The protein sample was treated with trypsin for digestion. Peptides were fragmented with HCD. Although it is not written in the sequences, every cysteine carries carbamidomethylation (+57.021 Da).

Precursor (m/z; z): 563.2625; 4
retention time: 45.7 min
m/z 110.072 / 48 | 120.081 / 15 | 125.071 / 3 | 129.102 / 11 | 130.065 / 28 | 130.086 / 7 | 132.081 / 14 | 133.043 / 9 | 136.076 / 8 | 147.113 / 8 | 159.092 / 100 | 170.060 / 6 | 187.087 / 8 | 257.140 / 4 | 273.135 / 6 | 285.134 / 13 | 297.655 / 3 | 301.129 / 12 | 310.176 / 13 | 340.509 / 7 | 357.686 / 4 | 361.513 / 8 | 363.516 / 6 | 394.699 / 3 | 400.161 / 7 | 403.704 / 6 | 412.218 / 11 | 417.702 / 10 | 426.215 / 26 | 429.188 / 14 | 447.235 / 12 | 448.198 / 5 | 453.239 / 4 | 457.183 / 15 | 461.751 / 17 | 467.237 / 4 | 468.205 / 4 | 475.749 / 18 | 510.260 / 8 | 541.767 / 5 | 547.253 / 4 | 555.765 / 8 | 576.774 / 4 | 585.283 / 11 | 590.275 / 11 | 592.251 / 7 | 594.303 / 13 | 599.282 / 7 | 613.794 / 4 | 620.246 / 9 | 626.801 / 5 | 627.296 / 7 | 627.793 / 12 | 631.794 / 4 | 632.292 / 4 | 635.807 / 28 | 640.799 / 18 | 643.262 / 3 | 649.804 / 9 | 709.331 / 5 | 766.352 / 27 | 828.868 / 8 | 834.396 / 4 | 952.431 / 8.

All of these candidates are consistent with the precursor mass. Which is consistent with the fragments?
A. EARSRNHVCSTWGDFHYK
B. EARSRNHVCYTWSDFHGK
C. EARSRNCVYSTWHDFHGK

Answer A: EARSRNHVCSTWGDFHYK. b and y ions that find a matching peak: 15 for A, 5 for B and 2 for C.

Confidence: near certain
Peak annotations: {"110.072": "H immonium", "120.081": "F immonium", "129.102": "y1-H2O", "130.086": "y1-NH3", "133.043": "C(cam) immonium", "136.076": "Y immonium", "147.113": "y1", "159.092": "W immonium", "257.140": "internal-FH-CO", "273.135": "internal-HY-CO", "285.134": "internal-FH", "297.655": "y4^2", "301.129": "internal-HY", "310.176": "y2", "357.686": "b6^2", "400.161": "internal-DFH", "417.702": "b7-NH3^2", "426.215": "b7^2", "447.235": "y3", "448.198": "internal-FHY", "457.183": "internal-GDFH", "467.237": "b8-NH3^2", "468.205": "y7-NH3^2", "475.749": "b8^2", "547.253": "b9-NH3^2", "555.765": "b9^2", "590.275": "b10-H2O^2", "594.303": "y4", "599.282": "b10^2", "640.799": "b11-H2O^2", "649.804": "b11^2", "709.331": "y5", "766.352": "y6", "828.868": "b14^2", "834.396": "b7-NH3", "952.431": "y7"}